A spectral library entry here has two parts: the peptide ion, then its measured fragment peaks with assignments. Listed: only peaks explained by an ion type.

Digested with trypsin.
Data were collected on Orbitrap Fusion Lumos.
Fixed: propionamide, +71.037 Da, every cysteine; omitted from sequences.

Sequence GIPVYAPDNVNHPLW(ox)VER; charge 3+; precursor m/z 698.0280
<peaks>
136.076 [0.07] <imm Y>
143.118 [0.27] <a2>
169.134 [1.00] <internal-PV-CO>
171.113 [0.04] <b2>
175.120 [0.12] <y1>
197.129 [0.59] <internal-PV>
213.088 [0.03] <internal-PD>
235.146 [0.04] <internal-VY-CO>
263.139 [0.04] <internal-VY>
268.167 [0.07] <b3>
304.163 [0.04] <y2>
327.131 [0.09] <internal-PDN>
360.194 [0.25] <internal-PVY>
403.234 [0.09] <y3>
426.200 [0.06] <internal-PDNV>
431.231 [0.15] <internal-PVYA>
533.778 [0.03] <y8(2+)>
540.245 [0.07] <internal-PDNVN>
587.296 [0.40] <y4-H2O>
605.307 [0.07] <y4>
640.332 [0.12] <y10(2+)>
677.303 [0.15] <internal-PDNVNH>
718.389 [0.03] <y5>
737.369 [0.12] <y12-H2O(2+)>
737.864 [0.23] <y12-NH3(2+)>
746.373 [0.95] <y12(2+)>
772.884 [0.07] <y13-H2O(2+)>
773.382 [0.08] <y13-NH3(2+)>
781.892 [0.31] <y13(2+)>
797.436 [0.03] <y6-H2O>
815.443 [0.76] <y6>
854.421 [0.06] <y14-H2O(2+)>
854.914 [0.16] <y14-NH3(2+)>
863.423 [0.53] <y14(2+)>
904.454 [0.03] <y15-NH3(2+)>
912.958 [0.12] <y15(2+)>
952.501 [0.20] <y7>
961.482 [0.05] <y16(2+)>
1066.543 [0.25] <y8>
1165.608 [0.04] <y9>
1279.651 [0.04] <y10>
1394.675 [0.04] <y11>
1491.731 [0.21] <y12>
</peaks>
How sure: 90%

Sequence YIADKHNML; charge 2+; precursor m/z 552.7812
<peaks>
136.076 [0.69] <imm Y>
249.161 [1.00] <a2>
252.111 [0.05] <internal-HN>
277.156 [0.19] <b2>
414.704 [0.06] <y7(2+)>
421.712 [0.06] <b7(2+)>
452.228 [0.04] <internal-ADKH>
462.236 [0.08] <y8-H2O(2+)>
463.226 [0.04] <b4>
471.250 [0.07] <y8(2+)>
511.250 [0.04] <internal-KHNM>
514.247 [0.16] <y4>
642.339 [0.09] <y5>
710.375 [0.05] <b6-H2O>
757.369 [0.06] <y6>
810.398 [0.06] <y7-H2O>
811.380 [0.13] <y7-NH3>
828.403 [0.43] <y7>
941.489 [0.05] <y8>
</peaks>
How sure: 99%

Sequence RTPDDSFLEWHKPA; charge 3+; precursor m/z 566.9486
<peaks>
120.081 [0.97] <imm F>
159.092 [0.32] <imm W>
187.108 [0.61] <y2>
243.134 [0.06] <internal-LE>
258.157 [0.05] <b2>
266.162 [0.60] <internal-HK>
297.193 [0.05] <y3-H2O>
311.163 [0.07] <y5-NH3(2+)>
315.204 [0.30] <y3>
319.676 [0.14] <y5(2+)>
324.147 [0.28] <internal-WH>
327.647 [0.05] <b6-H2O(2+)>
375.192 [0.09] <y6-H2O(2+)>
384.198 [0.05] <y6(2+)>
435.179 [0.06] <internal-EWH-H2O>
440.739 [0.11] <y7(2+)>
453.190 [0.20] <internal-EWH>
470.238 [0.22] <b4>
581.285 [0.29] <internal-EWHK>
585.265 [0.69] <b5>
638.345 [0.12] <y5>
654.286 [0.34] <b6-H2O>
672.297 [1.00] <b6>
756.870 [0.17] <b12(2+)>
767.385 [0.18] <y6>
791.371 [0.31] <a7>
801.355 [0.07] <b7-H2O>
819.365 [0.96] <b7>
880.468 [0.14] <y7>
932.448 [0.21] <b8>
1061.490 [0.38] <b9>
1219.572 [0.07] <a10>
1247.569 [0.16] <b10>
</peaks>
How sure: 99%

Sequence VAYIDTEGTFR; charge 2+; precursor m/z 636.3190
<peaks>
136.076 [0.65] <imm Y>
143.118 [0.16] <a2>
171.113 [0.21] <b2>
175.119 [0.04] <y1>
207.113 [0.05] <internal-AY-CO>
229.119 [0.01] <internal-ID>
235.109 [0.05] <internal-AY>
249.161 [0.28] <internal-YI-CO>
277.156 [0.06] <internal-YI>
305.161 [0.01] <y2-NH3>
322.188 [0.02] <y2>
334.177 [0.22] <b3>
392.184 [0.05] <internal-YID>
423.237 [0.02] <y3>
460.728 [0.01] <y8-H2O(2+)>
463.227 [0.02] <y4-NH3>
480.258 [0.16] <y4>
609.301 [0.09] <y5>
710.349 [0.35] <y6>
807.365 [0.08] <y7-H2O>
825.376 [1.00] <y7>
920.448 [0.03] <y8-H2O>
938.459 [0.56] <y8>
1083.508 [0.02] <y9-H2O>
1101.521 [0.40] <y9>
1172.557 [0.17] <y10>
</peaks>
How sure: 99%

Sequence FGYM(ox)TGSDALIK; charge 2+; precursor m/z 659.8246
<peaks>
120.081 [0.45] <imm F>
129.102 [0.12] <y1-H2O>
136.076 [1.00] <imm Y>
147.113 [0.28] <y1>
205.097 [0.18] <b2>
260.198 [0.25] <y2>
368.163 [0.30] <b3>
444.320 [0.17] <y4>
467.242 [0.14] <y9-H2O(2+)>
515.198 [0.13] <b4>
525.776 [0.13] <y10-CH4SO(2+)>
557.777 [0.13] <y10(2+)>
703.400 [0.55] <y7>
804.447 [0.98] <y8>
887.484 [0.28] <y9-CH4SO>
951.479 [0.41] <y9>
1107.574 [0.12] <y11-CH4SO>
1171.574 [0.15] <y11>
</peaks>
How sure: 99%

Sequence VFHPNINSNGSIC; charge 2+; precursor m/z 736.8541
<peaks>
120.080 [0.02] <imm F>
193.065 [1.00] <y1>
228.136 [0.02] <internal-NI>
306.150 [0.27] <y2>
325.190 [0.04] <internal-PNI>
384.206 [0.21] <b3>
439.234 [0.03] <internal-PNIN>
503.754 [0.03] <b9-NH3(2+)>
540.774 [0.10] <b10(2+)>
595.306 [0.04] <b5>
605.265 [0.03] <y11-NH3(2+)>
680.394 [0.06] <a6>
708.388 [0.12] <b6>
822.431 [0.12] <b7>
909.460 [0.05] <b8>
1023.492 [0.05] <b9>
1080.532 [0.07] <b10>
1149.554 [0.33] <b11-H2O>
1167.565 [0.27] <b11>
1262.643 [0.08] <b12-H2O>
1280.653 [0.09] <b12>
</peaks>
How sure: 99%